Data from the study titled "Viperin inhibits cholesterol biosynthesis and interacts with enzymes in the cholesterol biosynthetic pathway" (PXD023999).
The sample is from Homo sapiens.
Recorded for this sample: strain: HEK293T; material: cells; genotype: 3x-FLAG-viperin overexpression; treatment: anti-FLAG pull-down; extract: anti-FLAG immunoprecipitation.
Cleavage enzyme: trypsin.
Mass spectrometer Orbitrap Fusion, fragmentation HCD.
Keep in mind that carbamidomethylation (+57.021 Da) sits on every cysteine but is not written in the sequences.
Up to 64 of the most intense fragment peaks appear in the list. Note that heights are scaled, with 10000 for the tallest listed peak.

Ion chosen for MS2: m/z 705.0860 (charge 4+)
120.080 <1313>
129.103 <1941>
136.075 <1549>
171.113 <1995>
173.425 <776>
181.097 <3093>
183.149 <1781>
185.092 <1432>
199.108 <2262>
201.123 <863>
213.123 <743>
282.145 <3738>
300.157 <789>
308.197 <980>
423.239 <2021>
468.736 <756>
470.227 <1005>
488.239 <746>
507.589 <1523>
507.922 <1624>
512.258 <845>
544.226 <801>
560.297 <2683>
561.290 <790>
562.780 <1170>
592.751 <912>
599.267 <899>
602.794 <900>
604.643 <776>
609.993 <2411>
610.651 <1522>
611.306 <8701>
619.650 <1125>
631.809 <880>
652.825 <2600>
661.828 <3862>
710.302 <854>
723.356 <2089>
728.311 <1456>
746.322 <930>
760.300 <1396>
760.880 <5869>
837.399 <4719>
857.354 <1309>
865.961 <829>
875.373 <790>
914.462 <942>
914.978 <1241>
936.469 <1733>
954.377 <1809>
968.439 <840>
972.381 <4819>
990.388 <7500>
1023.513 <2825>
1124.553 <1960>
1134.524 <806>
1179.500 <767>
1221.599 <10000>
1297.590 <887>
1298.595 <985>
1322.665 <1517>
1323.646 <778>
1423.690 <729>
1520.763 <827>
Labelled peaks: 423.239 is y3+ +FTR | 560.297 is y4+ +H | 723.356 is y5+ +Y | 837.399 is y6+ +N | 936.469 is y7+ +V | 468.736 is y7++ | 1023.513 is y8+ +S | 512.258 is y8++ | 1124.553 is y9+ +T | 562.780 is y9++ | 1221.599 is y10+ +P | 611.306 is y10++ | 1322.665 is y11+ +T | 661.828 is y11++ | 1423.690 is y12+ +T | 1520.763 is y13+ +P | 760.880 is y13++ | 507.589 is y13+++ | 865.961 is y15++ +PL | 914.462 is y16++ +P | 609.993 is y16+++ | 488.239 is b4+ | 746.322 is b6+ +EE | 875.373 is b7+ +E | 990.388 is b8+ +D | 544.226 is b9++ +P | 592.751 is b10++ +P | 1297.590 is b11+ +L | 602.794 is y10-NH3++ | 652.825 is y11-H2O++ | 470.227 is b4-H2O+ | 599.267 is b5-H2O+ | 728.311 is b6-H2O+ | 857.354 is b7-H2O+ | 972.381 is b8-H2O+ | 171.113 is int(PT-CO) | 181.097 is int(PT-H2O) | 199.108 is int(PT) | 282.145 is int(PTT-H2O) | 300.157 is int(PTT) | 308.197 is int(PPL) | 120.080 is imm(F) | 136.075 is imm(Y) | 507.922 is y13+++ iso1 | 1298.595 is b11+ iso1
Top hit: ETKEEEEDPPLPTTPTSVNYHFTR
Assignment confidence: near certain
Molecular formula: C123H185N31O45
Error: +0.3 ppm
Share of listed intensity explained: 83%
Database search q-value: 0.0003